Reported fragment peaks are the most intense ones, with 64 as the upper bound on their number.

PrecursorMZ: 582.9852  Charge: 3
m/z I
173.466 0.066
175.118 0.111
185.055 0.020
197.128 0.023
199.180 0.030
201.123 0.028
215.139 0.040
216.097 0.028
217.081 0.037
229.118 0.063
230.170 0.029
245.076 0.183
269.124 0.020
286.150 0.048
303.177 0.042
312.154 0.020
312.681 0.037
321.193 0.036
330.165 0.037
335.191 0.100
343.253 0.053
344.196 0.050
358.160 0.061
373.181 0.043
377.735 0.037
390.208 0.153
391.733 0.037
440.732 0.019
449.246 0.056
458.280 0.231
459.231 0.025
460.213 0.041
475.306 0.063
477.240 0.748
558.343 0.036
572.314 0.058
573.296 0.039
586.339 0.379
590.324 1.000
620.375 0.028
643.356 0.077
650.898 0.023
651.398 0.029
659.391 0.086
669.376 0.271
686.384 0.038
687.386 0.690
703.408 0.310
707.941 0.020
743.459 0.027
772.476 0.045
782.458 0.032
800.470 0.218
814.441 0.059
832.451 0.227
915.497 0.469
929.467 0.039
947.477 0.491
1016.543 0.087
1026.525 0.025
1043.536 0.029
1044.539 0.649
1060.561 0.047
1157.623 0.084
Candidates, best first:
1) [+229.1629]-LDQTLDEILSSQR (confidence 0.99)
Modified residues: a TMT 6/10/11-plex tag on the N-terminus | Formula: C71[13C]4H128N19[15N]O27 | Theoretical neutral mass: 1745.9362 Da | Explained intensity: 91% | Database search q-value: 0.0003 | From protein: Putative RNA annealing protein (CTHT_0005620, G0RY68) | Position in protein: 5-17 | Measured neutral mass: 1745.934 Da
Fragment matches: 590.324 is y5 | 477.240 is y4 | 687.386 is b4 | 1044.539 is b7 | 947.477 is y8 | 915.497 is b6 | 586.339 is b3 | 703.408 is y6 | 669.376 is b4-H2O | 458.280 is b2 | 832.451 is y7 | 800.470 is b5 | 245.076 is internal DE | 390.208 is y3 | 175.118 is y1 | 1016.543 is a7 | 659.391 is a4 | 1157.623 is b8 | 229.118 is internal LD | 358.160 is internal LDE | 814.441 is y7-H2O | 572.314 is y5-H2O | 343.253 is b1 | 286.150 is y2-NH3 | 1060.561 is y9 | 772.476 is a5 | 373.181 is y3-NH3 | 303.177 is y2 | 460.213 is y4-NH3 | 215.139 is internal TL | 929.467 is y8-H2O | 573.296 is y5-NH3 | 686.384 is y6-NH3 | 217.081 is internal DE-CO | 330.165 is internal TLD | 558.343 is a3 | 782.458 is b5-H2O | 1043.536 is y9-NH3 | 230.170 is tag ion | 216.097 is internal SQ | 201.123 is internal LS | 1026.525 is b7-H2O | 459.231 is y4-H2O | 197.128 is internal TL-H2O | 312.154 is internal TLD-H2O

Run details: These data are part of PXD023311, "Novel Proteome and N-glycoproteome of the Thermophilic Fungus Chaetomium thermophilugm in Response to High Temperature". The sample material stems from Thermochaetoides thermophila. Sample details: strain: CGMCC 3.17990; material: mycelium; medium: CCM medium; time: 3 days growth; temperature: 30, 50 and 55 °C mixed in one TMT set; fraction: 18. The digesting enzyme was trypsin. Fragmentation was carried out by HCD, with Q Exactive Plus as the instrument.